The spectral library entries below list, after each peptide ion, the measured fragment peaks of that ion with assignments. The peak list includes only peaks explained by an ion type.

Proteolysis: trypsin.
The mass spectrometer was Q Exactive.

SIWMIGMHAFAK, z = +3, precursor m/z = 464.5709
104.053 : 46 immonium M
110.072 : 87 immonium H
120.081 : 58 immonium F
129.102 : 87 y1-H2O
130.087 : 73 y1-NH3
147.113 : 95 y1
159.092 : 467 immonium W
173.129 : 1000 a2
201.124 : 104 b2
218.151 : 47 y2
290.132 : 158 int WM-CO
318.128 : 87 int WM
326.129 : 48 int GMH
365.218 : 42 y3
381.193 : 50 y7^2
397.166 : 67 int GMHA
436.257 : 65 y4
437.735 : 43 y8^2
573.315 : 72 y5
761.377 : 185 y7
874.461 : 152 y8
1005.503 : 53 y9
Confidence: 99%

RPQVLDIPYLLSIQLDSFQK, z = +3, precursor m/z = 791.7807
101.072 : 77 immonium Q
120.081 : 105 immonium F
129.103 : 90 y1-H2O
130.086 : 79 y1-NH3
147.113 : 135 y1
173.129 : 124 int LS-CO
201.124 : 124 int LS
233.129 : 179 int PY-CO
242.150 : 102 int IQ
257.161 : 71 y2-H2O
258.144 : 107 y2-NH3
261.124 : 227 int PY
275.172 : 100 y2
374.208 : 155 int IPY
411.746 : 139 b7^2
422.240 : 108 y3
460.272 : 380 b8^2
509.273 : 268 y4
541.805 : 144 b9^2
598.346 : 135 b10^2
624.300 : 248 y5
709.400 : 636 b6
737.383 : 312 y6
822.484 : 1000 b7
847.433 : 79 y7-H2O
848.418 : 219 y7-NH3
865.443 : 326 y7
978.527 : 194 y8
1054.607 : 105 a9
1065.560 : 435 y9
1082.601 : 784 b9
1167.692 : 89 a10
1178.645 : 211 y10
1195.686 : 307 b10
1377.792 : 99 b12-H2O
Confidence: 99%